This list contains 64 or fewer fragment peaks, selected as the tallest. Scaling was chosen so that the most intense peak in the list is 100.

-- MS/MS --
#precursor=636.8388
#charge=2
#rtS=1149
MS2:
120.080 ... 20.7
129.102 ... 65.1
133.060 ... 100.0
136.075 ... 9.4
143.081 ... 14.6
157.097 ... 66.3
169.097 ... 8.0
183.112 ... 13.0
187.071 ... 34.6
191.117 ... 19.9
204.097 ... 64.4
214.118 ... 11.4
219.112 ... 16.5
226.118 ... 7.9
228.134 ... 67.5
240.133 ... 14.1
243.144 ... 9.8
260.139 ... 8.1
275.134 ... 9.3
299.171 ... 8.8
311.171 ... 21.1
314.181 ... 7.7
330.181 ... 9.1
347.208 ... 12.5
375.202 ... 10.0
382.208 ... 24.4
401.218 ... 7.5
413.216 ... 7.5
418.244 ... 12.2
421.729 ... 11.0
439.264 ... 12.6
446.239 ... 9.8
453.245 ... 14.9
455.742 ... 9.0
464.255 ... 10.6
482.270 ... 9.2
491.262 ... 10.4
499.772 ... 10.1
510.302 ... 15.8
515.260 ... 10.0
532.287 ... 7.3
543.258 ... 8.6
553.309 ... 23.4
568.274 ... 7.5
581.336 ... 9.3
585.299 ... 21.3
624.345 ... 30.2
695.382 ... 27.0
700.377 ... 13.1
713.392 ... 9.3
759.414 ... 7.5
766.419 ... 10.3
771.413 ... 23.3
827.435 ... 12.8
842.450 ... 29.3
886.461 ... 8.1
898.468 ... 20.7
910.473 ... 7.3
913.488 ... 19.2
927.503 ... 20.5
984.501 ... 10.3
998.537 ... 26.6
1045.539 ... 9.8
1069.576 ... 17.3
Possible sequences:
1) GVAFANKPAAAAAN	confident
Modified residues: none
Formula: C56H89N17O17
Neutral mass: 1271.663 Da
Residues whose order the peaks leave open: G1-V2, P8-A10
Ions assigned:
y1 133.060
y2 204.097
y3 275.134
y7 585.299
y8 713.392
y9 827.435
y10 898.468
y11 1045.539
b2 157.097
b3 228.134
b4 375.202
b5 446.239
b10 927.503
b10^2 464.255
b11 998.537
b11^2 499.772
b12 1069.576
y2-NH3 187.071
y7-NH3 568.274
b6-NH3 543.258
b10-NH3 910.473
b10-NH3^2 455.742
b11-NH3^2 491.262
a2 129.102
a4 347.208
a5 418.244
int. AA 143.081
int. PA 169.097
int. AF-CO 191.117
int. AAA 214.118
int. AF 219.112
int. PAA 240.133
int. NK 243.144
int. PAAA 311.171
int. ANK 314.181
int. PAAAA 382.208
int. PAAAAA 453.245
imm. F 120.080

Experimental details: Species: Arabidopsis thaliana. The sample: material: whole seedlings; time: 11 days old. Proteins were digested with trypsin. Note that the data were acquired on Orbitrap Fusion Lumos with HCD fragmentation.